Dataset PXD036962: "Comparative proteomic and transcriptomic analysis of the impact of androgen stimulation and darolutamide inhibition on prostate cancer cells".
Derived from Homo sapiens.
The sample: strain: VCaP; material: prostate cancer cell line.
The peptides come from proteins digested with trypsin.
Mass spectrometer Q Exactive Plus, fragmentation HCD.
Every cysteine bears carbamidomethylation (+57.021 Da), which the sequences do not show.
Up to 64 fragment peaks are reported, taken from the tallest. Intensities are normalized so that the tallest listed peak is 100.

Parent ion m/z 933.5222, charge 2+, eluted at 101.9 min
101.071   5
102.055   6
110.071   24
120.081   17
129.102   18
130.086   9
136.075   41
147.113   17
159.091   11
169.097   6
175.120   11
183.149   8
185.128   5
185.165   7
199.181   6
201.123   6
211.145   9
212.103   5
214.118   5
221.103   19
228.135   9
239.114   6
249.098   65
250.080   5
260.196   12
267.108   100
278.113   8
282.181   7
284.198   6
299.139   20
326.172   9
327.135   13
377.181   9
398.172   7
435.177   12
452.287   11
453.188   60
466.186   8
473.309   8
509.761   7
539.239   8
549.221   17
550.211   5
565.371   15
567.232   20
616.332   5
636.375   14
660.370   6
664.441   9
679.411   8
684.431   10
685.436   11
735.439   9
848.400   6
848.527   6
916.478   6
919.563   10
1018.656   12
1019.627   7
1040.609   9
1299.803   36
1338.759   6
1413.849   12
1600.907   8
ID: EHWNPAIVALVYNVLK
Certainty: near certain
Alternatives: none in contention
Mods: none | Elemental formula: C89H136N22O22 | Monoisotopic mass: 1865.0200 Da | Error: +5.3 ppm | Explained intensity: 71% | Bond coverage: 11 of 15 | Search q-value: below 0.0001 | Protein's organism: Homo sapiens | Neutral mass: 1865.030 Da | Order not shown by the fragments: E1-H2, P5-I7, N13-V14
Matched peaks:
147.113	y1
260.196	y2
473.309	y4
636.375	y5
735.439	y6
848.527	y7
919.563	y8
1299.803	y12
1413.849	y13
267.108	b2
453.188	b3
567.232	b4
848.400	b7
509.761	b9 2+
129.102	y1-H2O
130.086	y1-NH3
249.098	b2-H2O
435.177	b3-H2O
549.221	b4-H2O
550.211	b4-NH3
102.055	a1
239.114	a2
539.239	a4
169.097	int PA
185.128	int AI
212.103	int NP
214.118	int NV
278.113	int YN
282.181	int PAI
284.198	int AIV
377.181	int VYN
452.287	int PAIVA
565.371	int PAIVAL
110.071	imm(H)
136.075	imm(Y)
159.091	imm(W)